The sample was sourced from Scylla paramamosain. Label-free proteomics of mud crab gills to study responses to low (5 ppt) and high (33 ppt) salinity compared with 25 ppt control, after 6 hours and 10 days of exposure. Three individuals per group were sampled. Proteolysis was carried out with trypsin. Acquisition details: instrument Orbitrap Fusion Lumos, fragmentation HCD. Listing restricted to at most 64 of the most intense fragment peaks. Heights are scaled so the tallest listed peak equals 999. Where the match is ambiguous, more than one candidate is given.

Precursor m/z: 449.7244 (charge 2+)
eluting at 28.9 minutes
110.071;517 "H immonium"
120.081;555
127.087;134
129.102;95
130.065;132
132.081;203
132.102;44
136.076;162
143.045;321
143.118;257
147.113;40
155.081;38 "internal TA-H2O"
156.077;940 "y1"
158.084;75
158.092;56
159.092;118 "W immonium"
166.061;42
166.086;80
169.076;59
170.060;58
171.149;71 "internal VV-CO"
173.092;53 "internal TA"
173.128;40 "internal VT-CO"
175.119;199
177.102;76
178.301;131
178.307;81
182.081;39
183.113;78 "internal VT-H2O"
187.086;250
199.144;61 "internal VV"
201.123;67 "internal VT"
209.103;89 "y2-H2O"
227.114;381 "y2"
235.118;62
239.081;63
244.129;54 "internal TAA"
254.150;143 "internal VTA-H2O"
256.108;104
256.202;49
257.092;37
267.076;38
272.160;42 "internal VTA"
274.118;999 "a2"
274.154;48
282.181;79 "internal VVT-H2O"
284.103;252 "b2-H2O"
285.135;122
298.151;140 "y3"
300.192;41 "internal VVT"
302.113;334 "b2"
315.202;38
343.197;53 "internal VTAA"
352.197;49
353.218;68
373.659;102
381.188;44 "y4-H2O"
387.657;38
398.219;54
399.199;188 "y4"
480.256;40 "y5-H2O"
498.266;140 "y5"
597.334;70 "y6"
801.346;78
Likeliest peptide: DWVVTAAH
ID confidence: 99%
Runners-up: none close
Theoretical neutral mass: 897.4345 Da | Precursor mass error: -0.2 ppm | Matched intensity: 56% | Cleavages seen: 6 of 7 | Precursor neutral mass: 897.434 Da | Order not shown by the fragments: D1-W2